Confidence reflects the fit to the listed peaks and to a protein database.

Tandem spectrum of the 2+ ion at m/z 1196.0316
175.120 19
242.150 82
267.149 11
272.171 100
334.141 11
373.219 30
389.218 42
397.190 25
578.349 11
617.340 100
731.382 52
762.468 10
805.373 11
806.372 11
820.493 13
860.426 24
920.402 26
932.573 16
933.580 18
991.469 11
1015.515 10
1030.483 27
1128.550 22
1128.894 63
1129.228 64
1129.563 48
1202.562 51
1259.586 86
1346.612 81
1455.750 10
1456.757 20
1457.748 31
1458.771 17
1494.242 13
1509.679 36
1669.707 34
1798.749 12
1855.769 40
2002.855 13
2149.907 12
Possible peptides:
  IQFFGEC[Carbamidomethyl]YSGPNMENPFTPR (confidence 0.99)
Calculated mass: 2390.0460 Da | Mass error: +1.1 ppm | Intensity explained: 64% | Backbone bonds with an ion: 16 of 19 | Source protein: Lysozyme (NEMVEDRAFT_v1g242983, A7S5E7) | Species: Nematostella vectensis | Measured neutral mass: 2390.049 Da
Fragment ions: y1 (175.120), b2 (242.150), y2 (272.171), internal-FGE (334.141), y3 (373.219), b3 (389.218), y5 (617.340), y6 (731.382), y7 (860.426), y8 (991.469), y10 (1202.562), y11 (1259.586), y12 (1346.612), y13 (1509.679), y14 (1669.707), y15 (1798.749), y16 (1855.769), y17 (2002.855), y18 (2149.907)

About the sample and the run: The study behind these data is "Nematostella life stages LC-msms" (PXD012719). The origin of the sample is Nematostella vectensis. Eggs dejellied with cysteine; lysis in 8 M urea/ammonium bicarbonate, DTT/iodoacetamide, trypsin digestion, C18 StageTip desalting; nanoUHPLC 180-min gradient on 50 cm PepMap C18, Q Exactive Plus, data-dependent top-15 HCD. Protein digestion was performed with trypsin. Fragmentation method: HCD.